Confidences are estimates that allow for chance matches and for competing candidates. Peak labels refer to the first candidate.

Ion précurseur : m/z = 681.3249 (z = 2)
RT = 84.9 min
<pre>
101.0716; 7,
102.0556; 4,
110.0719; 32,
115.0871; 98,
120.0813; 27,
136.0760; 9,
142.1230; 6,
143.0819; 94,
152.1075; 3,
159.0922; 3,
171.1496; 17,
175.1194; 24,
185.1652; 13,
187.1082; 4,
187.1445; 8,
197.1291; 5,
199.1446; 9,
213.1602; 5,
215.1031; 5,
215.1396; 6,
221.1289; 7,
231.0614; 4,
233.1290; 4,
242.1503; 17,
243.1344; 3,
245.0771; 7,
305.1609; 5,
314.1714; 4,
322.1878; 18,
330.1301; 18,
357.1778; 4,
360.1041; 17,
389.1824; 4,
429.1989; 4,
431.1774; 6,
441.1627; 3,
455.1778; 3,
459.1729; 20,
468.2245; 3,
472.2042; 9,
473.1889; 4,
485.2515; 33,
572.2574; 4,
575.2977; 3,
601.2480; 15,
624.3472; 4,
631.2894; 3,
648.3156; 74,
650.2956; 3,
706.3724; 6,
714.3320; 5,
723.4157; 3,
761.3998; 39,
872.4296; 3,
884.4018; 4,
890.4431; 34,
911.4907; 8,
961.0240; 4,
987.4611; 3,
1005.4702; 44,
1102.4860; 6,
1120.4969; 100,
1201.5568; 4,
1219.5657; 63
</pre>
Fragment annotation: {"y1": 175.12, "y2": 322.19, "y3": 485.25, "y4": 648.32, "y5": 761.40, "y6": 890.44, "y7": 1005.47, "y8": 1120.50, "y9": 1219.57, "b1": 143.08, "b2": 242.15, "b3": 357.18, "b4": 472.20, "b5": 601.25, "b6": 714.33, "y2-NH3": 305.16, "y3-NH3": 468.22, "y4-NH3": 631.29, "y6-H2O": 872.43, "y7-H2O": 987.46, "y8-H2O": 1102.49, "y9-H2O": 1201.56, "a1": 115.09, "int VD-CO": 187.11, "int VD": 215.10, "int EI-CO": 215.14, "int DD": 231.06, "int EI": 243.13, "int DE": 245.08, "int VDD": 330.13, "int DDE": 360.10, "int VDDE": 459.17, "int DDEI": 473.19, "imm(E)": 102.06, "imm(F)": 120.08, "imm(Y)": 136.08}
Ranking:
- [+43.0058]-VVDDEIYYFR (99%)
PTMs: carbamylation on the N-terminus | Molecular formula: C63H88N14O20 | Mass error: +3.9 ppm | Cleavages seen: 9 of 9

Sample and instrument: Organism of origin: Homo sapiens. Sample details: strain: U2OS; material: cells; method: Q Exactive HF. Proteolysis: trypsin. Fragmentation technique: HCD.